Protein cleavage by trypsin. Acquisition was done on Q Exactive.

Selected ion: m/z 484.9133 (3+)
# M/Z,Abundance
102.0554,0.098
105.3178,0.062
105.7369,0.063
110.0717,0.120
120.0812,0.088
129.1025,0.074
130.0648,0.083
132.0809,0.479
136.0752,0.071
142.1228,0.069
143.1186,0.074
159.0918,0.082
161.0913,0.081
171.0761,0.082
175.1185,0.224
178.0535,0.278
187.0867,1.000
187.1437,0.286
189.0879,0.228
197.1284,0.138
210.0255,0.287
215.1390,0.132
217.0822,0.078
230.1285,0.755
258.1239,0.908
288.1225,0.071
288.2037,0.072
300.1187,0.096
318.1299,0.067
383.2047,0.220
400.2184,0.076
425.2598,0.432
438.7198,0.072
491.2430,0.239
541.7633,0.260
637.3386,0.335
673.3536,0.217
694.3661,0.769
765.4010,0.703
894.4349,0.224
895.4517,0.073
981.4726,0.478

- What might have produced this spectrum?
  AWLTSEAGPDHLR [confident]

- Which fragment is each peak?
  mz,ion
175.1185,y1+
288.2037,y2+
425.2598,y3+
637.3386,y5+
694.3661,y6+
765.4010,y7+
383.2047,y7++
894.4349,y8+
981.4726,y9+
491.2430,y9++
541.7633,y10++
258.1239,b2+
438.7198,y8-H2O++
230.1285,a2+
161.0913,internal TS-CO
171.0761,internal TS-H2O
187.1437,internal LT-CO
189.0879,internal TS
197.1284,internal LT-H2O
215.1390,internal LT
217.0822,internal SE
300.1187,internal TSE-H2O
318.1299,internal TSE
102.0554,immonium E
110.0717,immonium H
159.0918,immonium W

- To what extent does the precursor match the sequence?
  Error +1.6 ppm vs. calculated m/z 484.9125.